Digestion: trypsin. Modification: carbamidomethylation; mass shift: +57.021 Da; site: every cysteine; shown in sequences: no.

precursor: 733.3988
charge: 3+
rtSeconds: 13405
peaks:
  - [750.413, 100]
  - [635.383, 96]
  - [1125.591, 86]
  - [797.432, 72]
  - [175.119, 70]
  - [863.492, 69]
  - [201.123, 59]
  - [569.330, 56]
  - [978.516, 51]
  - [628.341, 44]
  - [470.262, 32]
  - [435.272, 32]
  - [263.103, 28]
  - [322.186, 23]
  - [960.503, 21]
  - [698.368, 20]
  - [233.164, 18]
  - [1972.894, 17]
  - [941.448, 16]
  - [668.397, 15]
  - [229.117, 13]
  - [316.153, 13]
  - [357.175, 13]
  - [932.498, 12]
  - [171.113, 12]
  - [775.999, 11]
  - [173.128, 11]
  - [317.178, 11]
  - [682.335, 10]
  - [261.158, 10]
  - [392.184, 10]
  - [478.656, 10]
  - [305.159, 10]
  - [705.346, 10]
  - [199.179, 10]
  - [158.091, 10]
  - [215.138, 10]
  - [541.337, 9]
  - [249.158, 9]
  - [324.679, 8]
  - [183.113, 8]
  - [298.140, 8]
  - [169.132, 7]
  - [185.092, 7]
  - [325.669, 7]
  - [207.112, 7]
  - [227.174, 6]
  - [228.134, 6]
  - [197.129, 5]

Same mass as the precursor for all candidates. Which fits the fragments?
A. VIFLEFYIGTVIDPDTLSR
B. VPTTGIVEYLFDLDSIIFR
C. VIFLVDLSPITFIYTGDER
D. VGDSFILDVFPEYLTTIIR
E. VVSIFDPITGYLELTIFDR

B fits best.

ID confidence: 0.99
Annotated peaks: 158.091 y1-NH3, 169.132 a2, 171.113 int. GI, 173.128 int. SI-CO, 175.119 y1, 183.113 int. SI-H2O, 197.129 b2, 199.179 int. II-CO, 201.123 int. SI, 227.174 int. II, 229.117 int. VE, 233.164 int. LF-CO, 261.158 int. LF, 263.103 int. FD, 305.159 y2-NH3, 322.186 y2, 357.175 int. PTTG, 392.184 int. VEY, 435.272 y3, 470.262 int. PTTGI, 541.337 a6, 569.330 b6, 635.383 y5, 668.397 b7, 750.413 y6, 797.432 b8, 863.492 y7, 960.503 b9, 978.516 y8, 1125.591 y9